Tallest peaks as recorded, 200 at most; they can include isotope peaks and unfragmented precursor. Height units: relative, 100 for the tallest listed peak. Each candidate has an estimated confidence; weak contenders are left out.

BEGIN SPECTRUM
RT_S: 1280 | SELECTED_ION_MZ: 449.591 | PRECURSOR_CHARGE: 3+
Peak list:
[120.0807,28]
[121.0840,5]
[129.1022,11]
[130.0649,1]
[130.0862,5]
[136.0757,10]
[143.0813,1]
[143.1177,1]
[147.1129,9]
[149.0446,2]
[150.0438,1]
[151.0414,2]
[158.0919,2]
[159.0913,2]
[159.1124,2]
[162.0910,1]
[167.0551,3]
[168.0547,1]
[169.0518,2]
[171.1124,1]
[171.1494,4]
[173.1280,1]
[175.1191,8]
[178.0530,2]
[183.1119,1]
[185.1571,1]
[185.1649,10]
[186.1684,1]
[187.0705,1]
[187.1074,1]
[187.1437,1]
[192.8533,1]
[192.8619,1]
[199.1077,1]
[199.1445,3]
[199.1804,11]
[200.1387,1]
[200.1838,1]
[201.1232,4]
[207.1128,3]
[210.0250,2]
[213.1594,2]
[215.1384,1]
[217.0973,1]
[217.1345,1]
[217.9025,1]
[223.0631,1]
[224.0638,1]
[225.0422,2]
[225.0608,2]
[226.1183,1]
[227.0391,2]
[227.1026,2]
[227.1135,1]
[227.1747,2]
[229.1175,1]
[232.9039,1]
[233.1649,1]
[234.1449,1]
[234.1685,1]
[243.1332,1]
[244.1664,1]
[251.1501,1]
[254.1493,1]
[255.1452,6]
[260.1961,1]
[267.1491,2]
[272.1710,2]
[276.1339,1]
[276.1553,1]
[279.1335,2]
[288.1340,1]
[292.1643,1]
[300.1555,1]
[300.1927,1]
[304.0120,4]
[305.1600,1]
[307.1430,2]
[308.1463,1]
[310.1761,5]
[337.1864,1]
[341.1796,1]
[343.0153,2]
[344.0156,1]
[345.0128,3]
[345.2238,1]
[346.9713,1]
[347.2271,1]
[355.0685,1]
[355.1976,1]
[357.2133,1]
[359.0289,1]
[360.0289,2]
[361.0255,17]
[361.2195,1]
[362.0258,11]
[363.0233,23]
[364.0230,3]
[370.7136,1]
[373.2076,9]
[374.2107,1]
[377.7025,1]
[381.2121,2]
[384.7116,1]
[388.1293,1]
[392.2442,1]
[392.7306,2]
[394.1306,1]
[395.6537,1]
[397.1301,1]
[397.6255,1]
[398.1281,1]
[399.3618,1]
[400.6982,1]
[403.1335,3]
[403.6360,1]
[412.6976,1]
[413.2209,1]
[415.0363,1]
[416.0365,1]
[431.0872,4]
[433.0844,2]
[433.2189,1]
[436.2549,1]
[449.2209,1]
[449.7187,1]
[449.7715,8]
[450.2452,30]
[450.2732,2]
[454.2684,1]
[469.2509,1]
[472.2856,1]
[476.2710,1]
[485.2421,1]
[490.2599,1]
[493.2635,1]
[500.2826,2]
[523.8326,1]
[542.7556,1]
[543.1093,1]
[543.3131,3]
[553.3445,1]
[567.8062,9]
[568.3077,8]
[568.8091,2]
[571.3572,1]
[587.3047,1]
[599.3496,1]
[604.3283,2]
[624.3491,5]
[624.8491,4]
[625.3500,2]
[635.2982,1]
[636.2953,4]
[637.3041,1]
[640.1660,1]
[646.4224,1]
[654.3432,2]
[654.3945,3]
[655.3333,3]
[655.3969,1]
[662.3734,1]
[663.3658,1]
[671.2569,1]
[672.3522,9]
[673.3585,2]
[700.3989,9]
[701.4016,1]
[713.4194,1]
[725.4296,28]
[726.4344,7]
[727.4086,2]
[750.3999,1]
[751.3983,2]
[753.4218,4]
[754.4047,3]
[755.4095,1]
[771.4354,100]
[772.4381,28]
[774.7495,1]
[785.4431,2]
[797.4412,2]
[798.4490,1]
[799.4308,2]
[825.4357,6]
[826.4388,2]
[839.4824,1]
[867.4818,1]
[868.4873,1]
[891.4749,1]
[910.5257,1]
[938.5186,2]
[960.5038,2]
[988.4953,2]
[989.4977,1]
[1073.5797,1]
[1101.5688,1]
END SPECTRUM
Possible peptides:
1. VISRPQWVAYK, 0.90
Formula: C64H99N17O15
Theoretical neutral mass: 1345.7507 Da
Matched intensity: 14%
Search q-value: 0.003
Organism: Homo sapiens
Order taken from the database: Q6-W7
Identified fragments: 147.11 y1, 310.18 y2, 381.21 y3, 891.47 y7, 567.81 y9 2+, 624.35 y10 2+, 213.16 b2, 300.19 b3, 553.34 b5, 867.48 b7, 129.10 y1-H2O, 130.09 y1-NH3, 292.16 y2-H2O, 185.16 a2, 839.48 a7, 136.08 Y immonium, 159.09 W immonium, 186.17 a2 13C, 568.31 y9 2+ 13C, 568.81 y9 2+ 13C2, 624.85 y10 2+ 13C, 625.35 y10 2+ 13C2, 868.49 b7 13C
Apparently also in the isolation window: FFQELSK/2 at m/z 449.74, with 234.14 y2, 347.23 y3, 476.27 y4, 604.33 y5, 751.40 y6

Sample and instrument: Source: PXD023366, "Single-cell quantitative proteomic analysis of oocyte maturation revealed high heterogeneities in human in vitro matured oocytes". Species: Homo sapiens. Recorded for this sample: material: oocyte (single cell); time: germinal vesicle stage; treatment: none (immature). Peptides were produced with trypsin as the protease. MS/MS on Q Exactive HF, fragmentation by HCD.